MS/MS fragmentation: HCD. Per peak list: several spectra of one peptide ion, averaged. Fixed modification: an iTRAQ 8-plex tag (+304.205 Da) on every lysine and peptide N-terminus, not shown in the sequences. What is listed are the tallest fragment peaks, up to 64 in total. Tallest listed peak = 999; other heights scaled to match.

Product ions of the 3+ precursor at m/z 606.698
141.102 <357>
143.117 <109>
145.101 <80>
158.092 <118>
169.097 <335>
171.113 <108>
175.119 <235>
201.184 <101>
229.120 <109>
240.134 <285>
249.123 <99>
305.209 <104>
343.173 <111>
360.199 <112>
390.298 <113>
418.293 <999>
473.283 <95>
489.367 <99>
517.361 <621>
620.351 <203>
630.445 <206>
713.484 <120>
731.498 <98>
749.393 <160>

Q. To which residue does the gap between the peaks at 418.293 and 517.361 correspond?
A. The spacing comes out at 99.068. That corresponds to valine (V), residue mass 99.068.

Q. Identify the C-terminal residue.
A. R, arginine.

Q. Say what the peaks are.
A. 141.102 [int(PA-CO)]; 143.117 [int(AV-CO)]; 158.092 [y1-NH3]; 169.097 [int(PA)]; 171.113 [int(AV)]; 175.119 [y1]; 229.120 [int(VE)]; 240.134 [int(PAA)]; 305.209 [whole tag]; 343.173 [y3-NH3]; 360.199 [y3]; 390.298 [a1]; 418.293 [b1]; 473.283 [y4]; 489.367 [a2]; 517.361 [b2]; 620.351 [y5]; 630.445 [b3]; 713.484 [b4-H2O]; 731.498 [b4]; 749.393 [y6]

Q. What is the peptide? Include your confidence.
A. LVLTPAAVEFLNAR (99%)